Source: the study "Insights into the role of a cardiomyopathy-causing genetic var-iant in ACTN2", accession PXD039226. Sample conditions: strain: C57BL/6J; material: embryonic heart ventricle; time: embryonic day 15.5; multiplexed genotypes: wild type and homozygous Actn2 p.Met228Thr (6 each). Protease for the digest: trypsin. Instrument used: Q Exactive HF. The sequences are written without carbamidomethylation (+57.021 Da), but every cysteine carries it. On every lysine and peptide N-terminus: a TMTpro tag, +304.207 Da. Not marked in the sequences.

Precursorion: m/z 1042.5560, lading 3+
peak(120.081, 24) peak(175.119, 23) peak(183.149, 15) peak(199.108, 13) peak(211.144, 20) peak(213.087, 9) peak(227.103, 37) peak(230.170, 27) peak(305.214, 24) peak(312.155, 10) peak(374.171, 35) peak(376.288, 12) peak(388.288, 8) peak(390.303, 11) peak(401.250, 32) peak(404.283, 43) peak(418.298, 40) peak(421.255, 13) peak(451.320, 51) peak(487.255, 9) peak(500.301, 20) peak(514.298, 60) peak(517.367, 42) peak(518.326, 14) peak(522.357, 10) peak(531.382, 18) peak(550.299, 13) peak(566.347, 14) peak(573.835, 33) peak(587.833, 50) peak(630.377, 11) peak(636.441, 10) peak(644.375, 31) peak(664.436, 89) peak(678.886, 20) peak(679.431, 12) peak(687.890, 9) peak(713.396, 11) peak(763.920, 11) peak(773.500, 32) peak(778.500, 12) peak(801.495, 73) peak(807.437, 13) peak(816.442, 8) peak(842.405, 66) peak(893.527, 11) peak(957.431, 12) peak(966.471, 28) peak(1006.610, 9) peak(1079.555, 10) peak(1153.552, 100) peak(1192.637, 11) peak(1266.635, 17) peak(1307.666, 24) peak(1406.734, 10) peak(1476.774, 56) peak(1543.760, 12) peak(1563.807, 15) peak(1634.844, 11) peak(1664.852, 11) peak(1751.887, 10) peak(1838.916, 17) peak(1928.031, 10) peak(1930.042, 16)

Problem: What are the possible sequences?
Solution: VIFHPEFLSSTSPLLPVDYEEFVR (0.99)

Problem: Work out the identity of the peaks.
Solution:
- 120.08: immonium F
- 175.12: y1
- 183.15: PL-CO internal
- 199.11: PE-CO internal
- 211.14: PL internal
- 227.10: PE internal
- 305.21: tag ion
- 312.16: PVD internal
- 374.17: PEF internal
- 376.29: a1
- 401.25: b4++
- 404.28: b1
- 421.26: y3
- 487.26: PEFL internal
- 514.30: b6++
- 517.37: b2
- 550.30: y4
- 587.83: b7++
- 636.44: a3
- 644.38: b8++
- 664.44: b3
- 678.89: b9-H2O++
- 687.89: b9++
- 773.50: a4
- 801.50: b4
- 816.44: b12-H2O++
- 842.41: y6
- 957.43: y7
- 1153.55: y9
- 1266.64: y10
- 1476.77: y12
- 1563.81: y13
- 1664.85: y14
- 1751.89: y15
- 1838.92: y16
Apparently also in the isolation window: LICCDILDVLDK, charge 2, m/z 1043.08; its peaks: y1 451.32, b2 531.38, y2 566.35, y3 679.43, y4 778.50, y5 893.53, b5 966.47, y6 1006.61, b6 1079.56, b7 1192.64, b8 1307.67, b9 1406.73, b11 1634.84